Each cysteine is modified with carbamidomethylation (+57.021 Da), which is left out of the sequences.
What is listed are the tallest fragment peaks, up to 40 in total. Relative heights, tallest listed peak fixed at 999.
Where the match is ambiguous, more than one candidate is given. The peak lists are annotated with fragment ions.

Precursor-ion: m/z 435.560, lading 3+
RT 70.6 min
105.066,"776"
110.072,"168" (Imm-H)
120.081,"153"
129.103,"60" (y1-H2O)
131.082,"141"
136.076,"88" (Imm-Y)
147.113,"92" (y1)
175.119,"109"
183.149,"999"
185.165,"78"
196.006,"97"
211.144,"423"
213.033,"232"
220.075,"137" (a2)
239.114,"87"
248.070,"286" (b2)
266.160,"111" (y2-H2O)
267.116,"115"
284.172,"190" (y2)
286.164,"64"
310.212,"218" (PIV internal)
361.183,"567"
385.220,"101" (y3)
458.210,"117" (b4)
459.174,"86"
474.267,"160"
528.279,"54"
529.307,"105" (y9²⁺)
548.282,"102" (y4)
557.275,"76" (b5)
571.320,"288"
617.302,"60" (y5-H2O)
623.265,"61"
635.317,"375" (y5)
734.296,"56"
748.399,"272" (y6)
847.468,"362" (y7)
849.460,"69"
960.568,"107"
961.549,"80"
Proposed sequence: SCPIVLSYTHK
Estimated confidence: 99%
Monoisotopic mass: 1303.6595 Da
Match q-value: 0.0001
Measured neutral mass: 1303.658 Da

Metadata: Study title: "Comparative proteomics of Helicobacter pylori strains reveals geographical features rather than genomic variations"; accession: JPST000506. Conditions of this sample: organism: Helicobacter pylori. Proteins were proteolysed with trypsin.